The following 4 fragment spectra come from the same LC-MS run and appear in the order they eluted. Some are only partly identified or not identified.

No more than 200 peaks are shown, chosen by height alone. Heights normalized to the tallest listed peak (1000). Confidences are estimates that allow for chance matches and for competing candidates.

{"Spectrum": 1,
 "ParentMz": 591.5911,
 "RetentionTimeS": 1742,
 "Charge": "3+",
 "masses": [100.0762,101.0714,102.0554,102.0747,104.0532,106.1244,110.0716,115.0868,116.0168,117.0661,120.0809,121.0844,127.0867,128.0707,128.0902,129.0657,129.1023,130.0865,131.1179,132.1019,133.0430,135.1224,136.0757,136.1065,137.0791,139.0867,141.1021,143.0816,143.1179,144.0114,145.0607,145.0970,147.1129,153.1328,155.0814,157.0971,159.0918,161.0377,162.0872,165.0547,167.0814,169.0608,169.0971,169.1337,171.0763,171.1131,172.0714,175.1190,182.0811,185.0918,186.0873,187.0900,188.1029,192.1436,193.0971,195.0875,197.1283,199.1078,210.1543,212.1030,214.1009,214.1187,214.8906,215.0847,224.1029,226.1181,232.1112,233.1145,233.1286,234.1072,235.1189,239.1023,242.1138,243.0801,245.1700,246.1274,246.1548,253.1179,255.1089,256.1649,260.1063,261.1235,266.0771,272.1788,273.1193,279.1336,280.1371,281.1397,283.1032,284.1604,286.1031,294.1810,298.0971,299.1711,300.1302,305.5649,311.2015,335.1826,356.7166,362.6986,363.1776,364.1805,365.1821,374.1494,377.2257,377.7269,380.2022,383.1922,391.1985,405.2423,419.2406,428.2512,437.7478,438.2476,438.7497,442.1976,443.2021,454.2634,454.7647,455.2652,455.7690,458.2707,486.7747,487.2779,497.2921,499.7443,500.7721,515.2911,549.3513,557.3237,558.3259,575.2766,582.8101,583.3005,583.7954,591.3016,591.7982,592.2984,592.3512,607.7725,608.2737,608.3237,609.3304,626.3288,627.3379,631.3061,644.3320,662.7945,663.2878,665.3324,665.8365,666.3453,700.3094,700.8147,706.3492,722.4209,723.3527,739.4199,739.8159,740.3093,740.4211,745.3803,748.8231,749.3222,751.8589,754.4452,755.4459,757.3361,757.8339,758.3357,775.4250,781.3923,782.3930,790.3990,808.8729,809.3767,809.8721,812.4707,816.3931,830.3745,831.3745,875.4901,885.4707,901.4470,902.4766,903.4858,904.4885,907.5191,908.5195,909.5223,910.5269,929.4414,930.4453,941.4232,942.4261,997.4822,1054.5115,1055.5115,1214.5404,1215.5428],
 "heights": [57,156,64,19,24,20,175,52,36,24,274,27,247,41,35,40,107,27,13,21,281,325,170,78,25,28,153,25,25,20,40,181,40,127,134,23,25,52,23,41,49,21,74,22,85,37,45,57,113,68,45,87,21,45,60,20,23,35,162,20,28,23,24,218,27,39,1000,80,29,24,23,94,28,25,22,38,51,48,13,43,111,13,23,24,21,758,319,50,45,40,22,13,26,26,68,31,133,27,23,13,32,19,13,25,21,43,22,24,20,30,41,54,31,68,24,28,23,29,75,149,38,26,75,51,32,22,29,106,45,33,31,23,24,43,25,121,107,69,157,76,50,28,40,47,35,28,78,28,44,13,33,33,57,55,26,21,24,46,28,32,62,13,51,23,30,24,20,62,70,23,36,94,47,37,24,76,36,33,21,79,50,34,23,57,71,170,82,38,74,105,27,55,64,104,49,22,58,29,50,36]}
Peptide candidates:
* C[Carbamidomethyl]VNGQC[Carbamidomethyl]IC[Carbamidomethyl]HEGFTGK[Label:13C(6)] (0.99)
Peak identities:
153.1328 → y1+
210.1543 → y2+
311.2015 → y3+
458.2707 → y4+
515.2911 → y5+
644.3320 → y6+
781.3923 → y7+
391.1985 → y7++
941.4232 → y8+
1054.5115 → y9+
1214.5404 → y10+
607.7725 → y10++
700.3094 → y12++
757.3361 → y13++
260.1063 → b2+
374.1494 → b3+
135.1224 → y1-H2O+
136.1065 → y1-NH3+
192.1436 → y2-H2O+
626.3288 → y6-H2O+
662.7945 → y11-H2O++
663.2878 → y11-NH3++
748.8231 → y13-NH3++
133.0430 → a1+
232.1112 → a2+
300.1302 → internal-NGQ
101.0714 → immonium Q
102.0554 → immonium E
110.0716 → immonium H
120.0809 → immonium F
102.0747 → immonium Q isotope
121.0844 → immonium F isotope
233.1145 → a2+ isotope
608.2737 → y10++ isotope
627.3379 → y6-H2O+ isotope
700.8147 → y12++ isotope
749.3222 → y13-NH3++ isotope
757.8339 → y13++ isotope
758.3357 → y13++ 2nd isotope
782.3930 → y7+ isotope
942.4261 → y8+ isotope
1055.5115 → y9+ isotope
1215.5428 → y10+ isotope

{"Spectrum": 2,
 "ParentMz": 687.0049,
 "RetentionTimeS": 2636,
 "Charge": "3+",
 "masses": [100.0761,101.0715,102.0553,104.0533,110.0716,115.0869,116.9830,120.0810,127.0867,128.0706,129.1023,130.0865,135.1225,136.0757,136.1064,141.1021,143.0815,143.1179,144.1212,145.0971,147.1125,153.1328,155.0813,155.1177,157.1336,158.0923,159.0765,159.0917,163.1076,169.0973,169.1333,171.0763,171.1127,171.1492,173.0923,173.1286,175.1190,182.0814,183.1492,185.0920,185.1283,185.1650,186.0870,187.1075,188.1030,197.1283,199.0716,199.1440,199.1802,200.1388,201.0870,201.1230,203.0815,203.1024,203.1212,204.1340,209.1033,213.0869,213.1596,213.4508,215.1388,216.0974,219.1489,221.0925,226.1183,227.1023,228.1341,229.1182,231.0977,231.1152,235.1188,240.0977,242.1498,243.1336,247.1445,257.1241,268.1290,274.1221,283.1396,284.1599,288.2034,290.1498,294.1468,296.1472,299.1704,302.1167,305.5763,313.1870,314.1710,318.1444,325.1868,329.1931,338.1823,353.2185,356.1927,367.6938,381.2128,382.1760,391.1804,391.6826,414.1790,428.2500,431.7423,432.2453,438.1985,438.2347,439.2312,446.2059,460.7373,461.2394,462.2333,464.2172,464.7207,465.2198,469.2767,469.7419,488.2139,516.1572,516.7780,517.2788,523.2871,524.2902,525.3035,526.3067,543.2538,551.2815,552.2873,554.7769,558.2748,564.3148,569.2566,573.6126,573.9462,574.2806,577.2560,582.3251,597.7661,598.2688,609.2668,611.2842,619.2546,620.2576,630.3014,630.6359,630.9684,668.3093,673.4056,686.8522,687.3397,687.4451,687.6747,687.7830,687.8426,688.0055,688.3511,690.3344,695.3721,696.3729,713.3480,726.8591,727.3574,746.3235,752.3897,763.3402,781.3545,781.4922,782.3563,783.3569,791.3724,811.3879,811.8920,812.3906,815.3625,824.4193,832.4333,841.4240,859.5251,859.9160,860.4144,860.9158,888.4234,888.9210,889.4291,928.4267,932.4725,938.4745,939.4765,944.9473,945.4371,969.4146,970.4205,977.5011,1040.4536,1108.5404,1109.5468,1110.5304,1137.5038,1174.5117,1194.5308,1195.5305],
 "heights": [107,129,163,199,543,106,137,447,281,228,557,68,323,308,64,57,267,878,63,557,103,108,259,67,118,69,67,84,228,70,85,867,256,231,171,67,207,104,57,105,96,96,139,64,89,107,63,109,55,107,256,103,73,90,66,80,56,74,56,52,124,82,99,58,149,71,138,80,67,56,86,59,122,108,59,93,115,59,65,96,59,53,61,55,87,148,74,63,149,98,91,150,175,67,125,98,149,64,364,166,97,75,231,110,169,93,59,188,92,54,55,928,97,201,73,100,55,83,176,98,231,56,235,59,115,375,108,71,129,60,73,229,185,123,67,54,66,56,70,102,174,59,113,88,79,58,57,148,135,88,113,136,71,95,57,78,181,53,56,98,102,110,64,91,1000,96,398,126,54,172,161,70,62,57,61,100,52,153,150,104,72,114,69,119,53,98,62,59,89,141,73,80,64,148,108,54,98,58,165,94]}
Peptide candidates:
* GLP[Oxidation]GPP[Oxidation]GIKGP[Oxidation]AGMP[Oxidation]GFP[Oxidation]GM[Oxidation]K (0.20)
* GLP[Oxidation]GP[Oxidation]P[Oxidation]GIKGPAGMP[Oxidation]GFP[Oxidation]GM[Oxidation]K (0.20)
* other (0.60)
The site of the modification is ambiguous.
Peak identities for the leading candidate:
147.1125 → y1+
294.1468 → y2+
464.2172 → y4+
611.2842 → y5+
668.3093 → y6+
781.3545 → y7+
391.1804 → y7++
969.4146 → y9+
1040.4536 → y10+
577.2560 → y11++
811.3879 → y16++
859.9160 → y17++
888.4234 → y18++
944.9473 → y19++
630.3014 → y19+++
171.1127 → b2+
284.1599 → b3+
438.2347 → b5+
551.2815 → b6+
129.1023 → y1-H2O+
130.0865 → y1-NH3+
446.2059 → y4-H2O+
143.1179 → a2+
523.2871 → a6+
268.1290 → internal-P[Oxidation]GP
299.1704 → internal-KGP[Oxidation]
302.1167 → internal-GMP[Oxidation]
318.1444 → internal-P[Oxidation]GF
381.2128 → internal-LP[Oxidation]GP
438.1985 → internal-P[Oxidation]GPP[Oxidation]G
469.2767 → internal-P[Oxidation]GIKG
488.2139 → internal-P[Oxidation]GFP[Oxidation]G
582.3251 → internal-P[Oxidation]GIKGP[Oxidation]
104.0533 → immonium M
120.0810 → immonium F
144.1212 → a2+ isotope
391.6826 → y7++ isotope
465.2198 → y4+ isotope
524.2902 → a6+ isotope
552.2873 → b6+ isotope
630.6359 → y19+++ isotope
630.9684 → y19+++ 2nd isotope
782.3563 → y7+ isotope
783.3569 → y7+ 2nd isotope
811.8920 → y16++ isotope
812.3906 → y16++ 2nd isotope
860.4144 → y17++ isotope
860.9158 → y17++ 2nd isotope
888.9210 → y18++ isotope
889.4291 → y18++ 2nd isotope
970.4205 → y9+ isotope

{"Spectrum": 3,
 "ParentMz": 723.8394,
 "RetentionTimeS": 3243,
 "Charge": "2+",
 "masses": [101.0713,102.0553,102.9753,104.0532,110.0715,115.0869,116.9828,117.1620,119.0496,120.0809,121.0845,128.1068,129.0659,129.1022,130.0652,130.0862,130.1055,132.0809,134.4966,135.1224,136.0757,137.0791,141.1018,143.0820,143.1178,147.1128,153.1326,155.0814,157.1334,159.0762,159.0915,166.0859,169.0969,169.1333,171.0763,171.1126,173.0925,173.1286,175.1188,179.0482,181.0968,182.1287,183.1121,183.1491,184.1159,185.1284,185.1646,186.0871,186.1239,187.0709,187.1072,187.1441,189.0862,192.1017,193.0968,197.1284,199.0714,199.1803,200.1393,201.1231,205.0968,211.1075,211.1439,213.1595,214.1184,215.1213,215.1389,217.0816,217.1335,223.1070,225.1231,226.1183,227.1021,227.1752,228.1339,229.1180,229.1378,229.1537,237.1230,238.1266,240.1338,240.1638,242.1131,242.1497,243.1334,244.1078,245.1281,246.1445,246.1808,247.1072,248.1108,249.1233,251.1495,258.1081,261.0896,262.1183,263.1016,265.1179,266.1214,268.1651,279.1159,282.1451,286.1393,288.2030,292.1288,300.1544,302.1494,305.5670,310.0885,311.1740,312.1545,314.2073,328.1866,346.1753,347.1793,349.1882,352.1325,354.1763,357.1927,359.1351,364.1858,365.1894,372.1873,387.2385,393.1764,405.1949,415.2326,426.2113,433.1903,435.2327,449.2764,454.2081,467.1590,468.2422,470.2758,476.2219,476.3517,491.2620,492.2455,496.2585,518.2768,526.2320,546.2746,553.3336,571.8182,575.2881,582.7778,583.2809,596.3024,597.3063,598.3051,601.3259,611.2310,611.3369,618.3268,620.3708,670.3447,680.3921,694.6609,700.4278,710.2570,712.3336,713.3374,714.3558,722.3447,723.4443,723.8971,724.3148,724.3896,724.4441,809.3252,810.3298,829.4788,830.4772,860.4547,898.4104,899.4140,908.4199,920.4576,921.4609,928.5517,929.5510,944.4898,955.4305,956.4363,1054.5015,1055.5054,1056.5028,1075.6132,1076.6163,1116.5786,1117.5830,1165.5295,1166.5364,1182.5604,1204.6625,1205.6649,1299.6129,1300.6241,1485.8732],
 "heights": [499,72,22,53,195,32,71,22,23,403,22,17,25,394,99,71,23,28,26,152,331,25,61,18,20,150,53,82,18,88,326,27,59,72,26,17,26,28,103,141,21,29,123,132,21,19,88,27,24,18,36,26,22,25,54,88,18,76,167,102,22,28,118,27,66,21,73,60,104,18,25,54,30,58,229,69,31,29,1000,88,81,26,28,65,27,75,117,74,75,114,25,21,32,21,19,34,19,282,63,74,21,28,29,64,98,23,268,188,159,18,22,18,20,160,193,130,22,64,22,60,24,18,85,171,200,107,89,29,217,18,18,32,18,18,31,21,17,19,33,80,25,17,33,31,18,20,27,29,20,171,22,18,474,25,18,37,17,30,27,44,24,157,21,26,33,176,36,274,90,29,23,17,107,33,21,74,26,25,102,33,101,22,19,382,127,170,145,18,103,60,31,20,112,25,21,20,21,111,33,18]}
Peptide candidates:
* TYQVGWDTFCVK (0.99)
Peak identities:
147.1128 → y1+
246.1808 → y2+
349.1882 → y3+
496.2585 → y4+
597.3063 → y5+
712.3336 → y6+
898.4104 → y7+
955.4305 → y8+
1054.5015 → y9+
1182.5604 → y10+
265.1179 → b2+
393.1764 → b3+
492.2455 → b4+
129.1022 → y1-H2O+
130.0862 → y1-NH3+
229.1537 → y2-NH3+
1165.5295 → y10-NH3+
582.7778 → y10-H2O++
247.1072 → b2-H2O+
237.1230 → a2+
352.1325 → internal-TFC
359.1351 → internal-GWD
467.1590 → internal-DTFC
101.0713 → immonium Q
120.0809 → immonium F
136.0757 → immonium Y
159.0915 → immonium W
121.0845 → immonium F isotope
130.1055 → y1-H2O+ isotope
137.0791 → immonium Y isotope
238.1266 → a2+ isotope
248.1108 → b2-H2O+ isotope
266.1214 → b2+ isotope
583.2809 → y10-H2O++ isotope
598.3051 → y5+ isotope
713.3374 → y6+ isotope
899.4140 → y7+ isotope
956.4363 → y8+ isotope
1055.5054 → y9+ isotope
1056.5028 → y9+ 2nd isotope
1166.5364 → y10-NH3+ isotope

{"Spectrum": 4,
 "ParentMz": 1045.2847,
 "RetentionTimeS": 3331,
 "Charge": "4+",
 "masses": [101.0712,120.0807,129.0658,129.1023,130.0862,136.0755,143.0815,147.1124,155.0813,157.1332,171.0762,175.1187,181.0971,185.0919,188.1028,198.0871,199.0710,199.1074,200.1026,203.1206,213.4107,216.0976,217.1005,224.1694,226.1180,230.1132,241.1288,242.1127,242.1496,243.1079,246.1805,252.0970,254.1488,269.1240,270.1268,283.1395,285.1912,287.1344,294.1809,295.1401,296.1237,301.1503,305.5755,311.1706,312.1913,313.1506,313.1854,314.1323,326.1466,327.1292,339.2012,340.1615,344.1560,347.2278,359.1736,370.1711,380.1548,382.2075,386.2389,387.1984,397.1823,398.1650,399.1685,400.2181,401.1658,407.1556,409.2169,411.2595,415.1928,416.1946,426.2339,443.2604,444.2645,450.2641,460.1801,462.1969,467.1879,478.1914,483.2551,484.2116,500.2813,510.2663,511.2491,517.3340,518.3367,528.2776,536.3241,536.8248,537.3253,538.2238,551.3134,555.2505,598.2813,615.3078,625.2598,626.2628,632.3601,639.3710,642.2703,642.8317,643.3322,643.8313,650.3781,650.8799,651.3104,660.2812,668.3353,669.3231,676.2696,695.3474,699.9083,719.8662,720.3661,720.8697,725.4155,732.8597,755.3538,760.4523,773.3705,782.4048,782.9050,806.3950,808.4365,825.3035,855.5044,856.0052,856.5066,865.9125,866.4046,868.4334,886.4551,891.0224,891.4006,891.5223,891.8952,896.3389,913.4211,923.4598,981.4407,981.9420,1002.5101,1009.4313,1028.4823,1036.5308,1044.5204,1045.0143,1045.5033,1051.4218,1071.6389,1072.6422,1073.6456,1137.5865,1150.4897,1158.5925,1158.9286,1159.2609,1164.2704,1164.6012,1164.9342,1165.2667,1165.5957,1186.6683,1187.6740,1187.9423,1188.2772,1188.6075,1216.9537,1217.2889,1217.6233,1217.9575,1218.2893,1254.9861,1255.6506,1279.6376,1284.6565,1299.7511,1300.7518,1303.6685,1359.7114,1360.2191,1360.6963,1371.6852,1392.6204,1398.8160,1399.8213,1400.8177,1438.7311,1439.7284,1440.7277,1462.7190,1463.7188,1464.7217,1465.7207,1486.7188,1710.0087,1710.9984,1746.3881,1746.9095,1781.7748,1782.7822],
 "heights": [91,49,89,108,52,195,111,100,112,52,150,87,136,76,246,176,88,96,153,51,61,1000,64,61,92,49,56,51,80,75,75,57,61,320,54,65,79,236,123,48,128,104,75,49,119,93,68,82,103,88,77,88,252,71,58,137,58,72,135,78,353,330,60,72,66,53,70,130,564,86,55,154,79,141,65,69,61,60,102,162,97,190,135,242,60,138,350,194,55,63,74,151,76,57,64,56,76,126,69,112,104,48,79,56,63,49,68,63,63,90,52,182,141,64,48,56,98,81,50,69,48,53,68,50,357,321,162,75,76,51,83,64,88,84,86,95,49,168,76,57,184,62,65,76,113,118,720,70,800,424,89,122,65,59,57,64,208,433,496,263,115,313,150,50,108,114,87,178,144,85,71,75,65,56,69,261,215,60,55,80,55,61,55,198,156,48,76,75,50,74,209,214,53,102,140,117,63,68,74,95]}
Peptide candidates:
* NTAGAISAPSESTGTIIC[Carbamidomethyl]KDEYEAPTIVLDPTIKDGLTVK picked at isotope +2 (0.90)
Peak identities:
147.1124 → y1+
246.1805 → y2+
347.2278 → y3+
517.3340 → y5+
632.3601 → y6+
760.4523 → y7+
1071.6389 → y10+
536.3241 → y10++
1186.6683 → y11+
1299.7511 → y12+
650.3781 → y12++
1398.8160 → y13+
699.9083 → y13++
1710.0087 → y16+
855.5044 → y16++
891.0224 → y17++
1359.7114 → y24++
1164.2704 → y32+++
1187.9423 → y33+++
1216.9537 → y34+++
216.0976 → b2+
287.1344 → b3+
344.1560 → b4+
415.1928 → b5+
528.2776 → b6+
615.3078 → b7+
129.1023 → y1-H2O+
130.0862 → y1-NH3+
198.0871 → b2-H2O+
199.0710 → b2-NH3+
269.1240 → b3-H2O+
326.1466 → b4-H2O+
327.1292 → b4-NH3+
397.1823 → b5-H2O+
398.1650 → b5-NH3+
510.2663 → b6-H2O+
511.2491 → b6-NH3+
598.2813 → b7-NH3+
668.3353 → b8-H2O+
669.3231 → b8-NH3+
1486.7188 → b29-H2O++
188.1028 → a2+
387.1984 → a5+
500.2813 → a6+
101.0712 → internal-AG-CO
129.0658 → internal-AG
181.0971 → internal-PT-H2O
185.0919 → internal-PS
199.1074 → internal-PT
200.1026 → internal-AGA
230.1132 → internal-TAG
242.1496 → internal-GAI
294.1809 → internal-PTI-H2O
296.1237 → internal-PSE-H2O
301.1503 → internal-KDG
312.1913 → internal-PTI
313.1854 → internal-AGAI
314.1323 → internal-PSE
401.1658 → internal-PSES
411.2595 → internal-PTIV
639.3710 → internal-PTIVLD
136.0755 → immonium Y
217.1005 → b2+ isotope
270.1268 → b3-H2O+ isotope
399.1685 → b5-NH3+ isotope
416.1946 → b5+ isotope
518.3367 → y5+ isotope
536.8248 → y10++ isotope
537.3253 → y10++ 2nd isotope
650.8799 → y12++ isotope
856.0052 → y16++ isotope
856.5066 → y16++ 2nd isotope
891.5223 → y17++ isotope
1072.6422 → y10+ isotope
1073.6456 → y10+ 2nd isotope
1164.6012 → y32+++ isotope
1164.9342 → y32+++ 2nd isotope
1165.2667 → y32+++ 3rd isotope
1187.6740 → y11+ isotope
1188.2772 → y33+++ isotope
1188.6075 → y33+++ 2nd isotope
1217.2889 → y34+++ isotope
1217.6233 → y34+++ 2nd isotope
1217.9575 → y34+++ 3rd isotope
1300.7518 → y12+ isotope
1360.2191 → y24++ isotope
1399.8213 → y13+ isotope
1400.8177 → y13+ 2nd isotope
1710.9984 → y16+ isotope

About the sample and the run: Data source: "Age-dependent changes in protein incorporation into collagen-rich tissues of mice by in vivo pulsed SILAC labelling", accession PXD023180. Material from Mus musculus was analysed. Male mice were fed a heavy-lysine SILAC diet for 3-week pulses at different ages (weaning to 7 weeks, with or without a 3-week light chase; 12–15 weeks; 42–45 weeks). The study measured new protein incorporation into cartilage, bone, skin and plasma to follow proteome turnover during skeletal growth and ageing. Recorded for this sample: treatment: pulsed SILAC heavy lysine diet. Proteins were cut into peptides with trypsin. Dissociation method: HCD.